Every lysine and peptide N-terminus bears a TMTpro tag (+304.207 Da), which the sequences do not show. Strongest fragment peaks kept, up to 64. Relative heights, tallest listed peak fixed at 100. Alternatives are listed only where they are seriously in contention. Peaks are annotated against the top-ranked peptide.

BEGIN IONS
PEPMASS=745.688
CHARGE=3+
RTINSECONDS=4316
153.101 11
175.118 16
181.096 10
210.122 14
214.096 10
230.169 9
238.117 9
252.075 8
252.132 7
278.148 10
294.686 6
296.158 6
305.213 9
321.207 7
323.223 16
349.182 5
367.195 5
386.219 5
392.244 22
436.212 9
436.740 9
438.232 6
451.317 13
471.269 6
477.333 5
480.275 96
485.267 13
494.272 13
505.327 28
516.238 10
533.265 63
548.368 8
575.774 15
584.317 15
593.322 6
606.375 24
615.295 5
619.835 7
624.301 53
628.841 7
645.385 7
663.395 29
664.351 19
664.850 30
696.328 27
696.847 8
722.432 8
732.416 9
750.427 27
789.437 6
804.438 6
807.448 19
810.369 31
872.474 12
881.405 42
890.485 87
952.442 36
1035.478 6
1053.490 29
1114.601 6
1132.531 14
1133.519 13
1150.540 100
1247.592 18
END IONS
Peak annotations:
y1 +R	175.118
y3 +SS	349.182
y4 +S	436.212
y5 +P	533.265
y6 +Y	696.328
y7 +N	810.369
y8 +A	881.405
y9 +A	952.442
y10 +T	1053.490
y11 +P	1150.540
y11 2+	575.774
y12 +P	1247.592
y12 2+	624.301
b1 +S	392.244
b2 +L	505.327
b3 +T	606.375
b4 +G	663.395
b5 +S	750.427
b6 +G	807.448
y5-NH3	516.238
y10-H2O	1035.478
y11-H2O	1132.531
y11-NH3	1133.519
y12-H2O 2+	615.295
b4-H2O	645.385
b5-H2O	732.416
b6-H2O	789.437
b7-H3PO4	890.485
a2	477.333
a5	722.432
internal-PPT-H2O	278.148
internal-PPT	296.158
internal-PPTA	367.195
internal-PPTAA	438.232
intact tag	305.213
Possible sequences: {"SLTGSGT[+79.9663]PPTAANYPSSSR": "very high, 99%"}
Mods: phosphorylation on T7
Elemental formula: C85[13C]7H149N24[15N]2O36P
Monoisotopic mass: 2234.0541 Da
Backbone bonds with an ion: 17 of 18
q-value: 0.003
Observed mass: 2234.042 Da
Peptide ends: one end was not made by the enzyme
Order taken from the database: none

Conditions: The digestion used trypsin. MS/MS fragmentation: HCD.